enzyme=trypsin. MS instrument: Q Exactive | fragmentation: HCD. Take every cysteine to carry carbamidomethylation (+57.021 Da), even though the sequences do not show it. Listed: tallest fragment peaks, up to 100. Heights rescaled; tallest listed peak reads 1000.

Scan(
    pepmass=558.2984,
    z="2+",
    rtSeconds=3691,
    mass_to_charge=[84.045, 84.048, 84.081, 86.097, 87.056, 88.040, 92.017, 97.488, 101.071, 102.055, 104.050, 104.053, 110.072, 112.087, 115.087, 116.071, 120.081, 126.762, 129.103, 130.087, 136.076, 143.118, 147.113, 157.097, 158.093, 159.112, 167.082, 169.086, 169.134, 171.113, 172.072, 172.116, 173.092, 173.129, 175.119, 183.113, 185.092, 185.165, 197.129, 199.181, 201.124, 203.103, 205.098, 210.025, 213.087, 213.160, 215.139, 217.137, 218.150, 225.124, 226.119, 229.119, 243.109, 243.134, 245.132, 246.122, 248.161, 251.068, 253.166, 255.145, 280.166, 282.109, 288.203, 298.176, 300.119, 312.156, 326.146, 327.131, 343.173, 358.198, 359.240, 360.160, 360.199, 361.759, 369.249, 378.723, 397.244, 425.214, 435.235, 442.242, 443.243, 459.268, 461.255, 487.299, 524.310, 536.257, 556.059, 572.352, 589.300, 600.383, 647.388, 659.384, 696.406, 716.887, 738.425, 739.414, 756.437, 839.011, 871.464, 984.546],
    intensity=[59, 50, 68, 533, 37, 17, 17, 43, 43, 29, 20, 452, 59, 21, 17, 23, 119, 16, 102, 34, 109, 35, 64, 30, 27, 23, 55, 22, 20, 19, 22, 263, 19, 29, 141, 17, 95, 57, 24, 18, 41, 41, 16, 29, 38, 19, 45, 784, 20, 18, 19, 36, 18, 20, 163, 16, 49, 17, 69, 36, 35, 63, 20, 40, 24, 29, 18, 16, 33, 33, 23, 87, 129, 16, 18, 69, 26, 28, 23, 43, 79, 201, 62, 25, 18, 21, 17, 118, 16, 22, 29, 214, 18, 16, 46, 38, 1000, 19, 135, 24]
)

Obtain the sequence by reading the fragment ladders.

Precursor neutral mass is 1114.582 Da (m/z 558.2984, charge state 2+).

y fragments, read from the C-terminus, starting with one water and one proton (19.018):
y1 175.119: +156.101 = R
y3 360.199: +185.080 = maybe A + N, or G + Q; order not shown
y4 459.268: +99.069 = V
y5 572.352: +113.084 = L/I
y6 659.384: +87.032 = S
y7 756.437: +97.053 = P
y8 871.464: +115.027 = D
y9 984.546: +113.082 = L/I
Delta mass, final y ion to intact peptide (MH+): 131.04 = M

b series | from N-terminus | start H+ (1.007):
b2 245.132: +244.125 = maybe F + P, or L/I + M; order not shown
b3 360.160: +115.028 = D

Reading, N- to C-terminus: MLDPSLV[185.080 Da]R (unresolved stretches are given as masses). L = Leu or Ile.

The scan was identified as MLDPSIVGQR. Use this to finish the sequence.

GQ weighs 185.080, for the gap of 185.080.
The whole peptide comes to 1114.580 Da, against 1114.582 measured.

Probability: 0.99
Assigned peaks: 84.05 Imm-Q-NH3; 86.10 Imm-L/I; 88.04 Imm-D; 101.07 Imm-Q; 104.05 Imm-M; 112.09 Imm-R-NH3; 129.10 int. VG-CO; 157.10 int. VG; 158.09 y1-NH3; 167.08 int. PS-H2O; 173.13 int. SI-CO; 175.12 y1; 183.11 int. SI-H2O; 185.09 int. PS; 185.17 int. IV-CO; 201.12 int. SI; 213.09 int. DP; 213.16 int. IV; 217.14 a2; 229.12 int. LD; 245.13 b2; 280.17 int. PSI-H2O; 282.11 int. DPS-H2O; 298.18 int. PSI; 300.12 int. DPS; 343.17 y3-NH3; 360.16 b3; 360.20 y3; 378.72 y7(2+); 397.24 int. PSIV; 442.24 y4-NH3; 459.27 y4; 572.35 y5; 659.38 y6; 738.43 y7-H2O; 739.41 y7-NH3; 756.44 y7; 871.46 y8; 984.55 y9